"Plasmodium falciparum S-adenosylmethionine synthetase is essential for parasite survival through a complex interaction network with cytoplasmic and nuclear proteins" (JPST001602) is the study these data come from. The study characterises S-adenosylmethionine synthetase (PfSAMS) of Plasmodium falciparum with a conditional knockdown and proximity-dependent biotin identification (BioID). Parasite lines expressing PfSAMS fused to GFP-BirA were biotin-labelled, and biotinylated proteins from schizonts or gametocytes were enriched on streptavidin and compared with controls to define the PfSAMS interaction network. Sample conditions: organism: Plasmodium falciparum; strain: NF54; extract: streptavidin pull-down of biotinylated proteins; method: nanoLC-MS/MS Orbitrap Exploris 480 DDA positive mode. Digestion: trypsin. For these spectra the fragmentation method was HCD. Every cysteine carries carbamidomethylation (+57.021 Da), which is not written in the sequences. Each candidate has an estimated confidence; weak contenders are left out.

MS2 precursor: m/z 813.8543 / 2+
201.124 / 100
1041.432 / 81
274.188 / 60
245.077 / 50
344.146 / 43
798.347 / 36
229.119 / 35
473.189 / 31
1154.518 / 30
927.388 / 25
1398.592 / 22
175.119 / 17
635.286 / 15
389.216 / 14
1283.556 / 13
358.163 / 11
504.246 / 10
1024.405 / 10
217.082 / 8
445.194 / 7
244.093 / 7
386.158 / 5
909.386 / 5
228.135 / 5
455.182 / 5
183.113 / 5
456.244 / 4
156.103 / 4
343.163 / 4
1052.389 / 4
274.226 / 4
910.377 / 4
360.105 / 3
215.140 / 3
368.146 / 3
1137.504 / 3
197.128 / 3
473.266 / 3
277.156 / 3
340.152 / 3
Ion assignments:
- 175.119: y1
- 201.124: a2
- 217.082: internal DE-CO
- 228.135: internal IN
- 229.119: b2
- 244.093: internal NE
- 245.077: internal DE
- 274.188: y2
- 340.152: internal IDE-H2O
- 344.146: b3
- 358.163: internal IDE
- 389.216: y3
- 445.194: a4
- 455.182: b4-H2O
- 473.189: b4
- 504.246: y4
- 635.286: y5
- 798.347: y6
- 909.386: y7-H2O
- 927.388: y7
- 1024.405: y8-NH3
- 1041.432: y8
- 1154.518: y9
- 1283.556: y10
- 1398.592: y11
Plausible peptides:
#1 DIDEINEYMDDVR 0.99
Mods: none
Molecular formula: C67H103N17O28S
Precursor error: +3.8 ppm
Intensity explained: 92%